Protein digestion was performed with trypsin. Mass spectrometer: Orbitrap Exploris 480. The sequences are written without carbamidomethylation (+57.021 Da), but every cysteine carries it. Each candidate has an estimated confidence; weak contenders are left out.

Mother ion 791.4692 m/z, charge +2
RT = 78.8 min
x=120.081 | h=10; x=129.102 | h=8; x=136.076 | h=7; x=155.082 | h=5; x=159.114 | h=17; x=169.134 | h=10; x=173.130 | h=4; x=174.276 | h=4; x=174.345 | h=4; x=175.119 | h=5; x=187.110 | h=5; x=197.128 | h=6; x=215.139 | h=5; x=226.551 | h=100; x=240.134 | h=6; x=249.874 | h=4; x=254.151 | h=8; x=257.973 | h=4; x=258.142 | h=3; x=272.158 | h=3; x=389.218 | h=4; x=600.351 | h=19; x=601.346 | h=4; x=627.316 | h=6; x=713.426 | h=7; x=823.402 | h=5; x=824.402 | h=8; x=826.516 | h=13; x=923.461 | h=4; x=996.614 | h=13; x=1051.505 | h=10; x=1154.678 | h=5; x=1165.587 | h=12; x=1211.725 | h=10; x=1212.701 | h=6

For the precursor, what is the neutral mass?
Evaluating 2 × (m/z − 1.00728) gives 1580.924 Da.

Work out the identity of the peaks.
ion	m/z
y1 +R	175.119
y6	600.351
y7 +I	713.426
y8 +L	826.516
y10 +GI	996.614
y12 +SA	1154.678
y13 +G	1211.725
b3 +VGT	258.142
b3-H2O	240.134
a2	129.102
internal PGV	254.151
internal GTL	272.158

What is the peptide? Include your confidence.
VGTLGSAGILIPGVTAR - 0.99

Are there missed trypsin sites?
Zero missed sites.

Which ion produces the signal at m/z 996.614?
The ion y10 accounts for m/z 996.614: the last 10 residues (GILIPGVTAR), charge 1+.